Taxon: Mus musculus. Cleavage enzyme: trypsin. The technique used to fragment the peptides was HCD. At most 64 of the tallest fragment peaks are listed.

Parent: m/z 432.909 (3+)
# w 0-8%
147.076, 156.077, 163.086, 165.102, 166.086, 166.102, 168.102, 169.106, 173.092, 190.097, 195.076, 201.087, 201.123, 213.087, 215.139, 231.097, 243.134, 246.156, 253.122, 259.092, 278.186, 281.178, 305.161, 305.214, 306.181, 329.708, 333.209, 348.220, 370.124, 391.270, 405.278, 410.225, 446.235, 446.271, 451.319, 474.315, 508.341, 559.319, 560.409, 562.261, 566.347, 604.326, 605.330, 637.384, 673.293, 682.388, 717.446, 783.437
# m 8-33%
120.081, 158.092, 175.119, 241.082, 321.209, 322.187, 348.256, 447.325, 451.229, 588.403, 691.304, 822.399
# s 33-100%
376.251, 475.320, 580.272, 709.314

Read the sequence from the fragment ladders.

Precursor: m/z 432.909; charge: 3+; neutral mass: 1295.705 Da.

y ions read from the C-terminal end; the starting point is water plus a proton (19.018):
y1 175.119: +156.101 = R
y2 322.187: +147.068 = F
y3 451.229: +129.042 = E
y4 580.272: +129.043 = E
y5 709.314: +129.042 = E
y6 822.399: +113.085 = L/I
Intact peptide (MH+) less the final y ion: 474.31 = possibly A + V, or G + L/I, after taking off the terminal +304.21 (order not shown)

b series | from N-terminus | start H+ (1.007):
b1 376.251: +375.244 = A with the terminal +304.21
b2 475.320: +99.069 = V
b3 588.403: +113.083 = L/I
b4 717.446: +129.043 = E

It matches [TMTpro]-AVLEEEFR, which is 1295.705 Da by calculation. The masses do not tell L from I, so that choice is not read from the ladders.

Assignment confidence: firm, 99%
Labelled peaks: imm F at 120.081; y1-NH3 at 158.092; y1 at 175.119; internal LE-CO at 215.139; internal EE-CO at 231.097; internal EE-H2O at 241.082; internal LE at 243.134; internal EE at 259.092; y2-NH3 at 305.161; whole tag at 305.214; y2 at 322.187; a1 at 348.256; b1 at 376.251; a2 at 447.325; y3 at 451.229; b2 at 475.320; a3 at 560.409; y4-H2O at 562.261; y4 at 580.272; b3 at 588.403; y5-H2O at 691.304; y5 at 709.314; b4 at 717.446; y6 at 822.399